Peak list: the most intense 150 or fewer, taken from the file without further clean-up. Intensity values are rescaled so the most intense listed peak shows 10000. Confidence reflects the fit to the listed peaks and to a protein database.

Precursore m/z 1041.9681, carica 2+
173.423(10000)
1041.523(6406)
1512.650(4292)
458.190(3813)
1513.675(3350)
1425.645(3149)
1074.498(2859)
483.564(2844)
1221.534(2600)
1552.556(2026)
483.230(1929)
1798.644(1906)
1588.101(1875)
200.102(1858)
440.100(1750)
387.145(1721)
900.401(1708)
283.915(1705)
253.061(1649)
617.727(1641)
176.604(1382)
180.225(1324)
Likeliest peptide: AQEEISGFM[Oxidation]QDNQEEALK - 90%
Modified residues: oxidation on M9
Theoretical neutral mass: 2081.9212 Da
Mass error: +0.2 ppm
Explained intensity: 28%
Bonds covered: 5 of 17
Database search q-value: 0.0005
Source protein: Sulfonate transport system substrate-binding protein (ABID13_005343, A0A3E2V6S3)
Precursor neutral mass: 2081.922 Da
Residues whose order the peaks leave open: A1-Q2, S6-F8, Q10-K18
Fragment ions: 200.102 b2, 387.145 int. QEE, 458.190 b4, 1074.498 y9, 1221.534 y10, 1512.650 y13

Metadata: The digest was prepared with trypsin. Recorded on Orbitrap Fusion.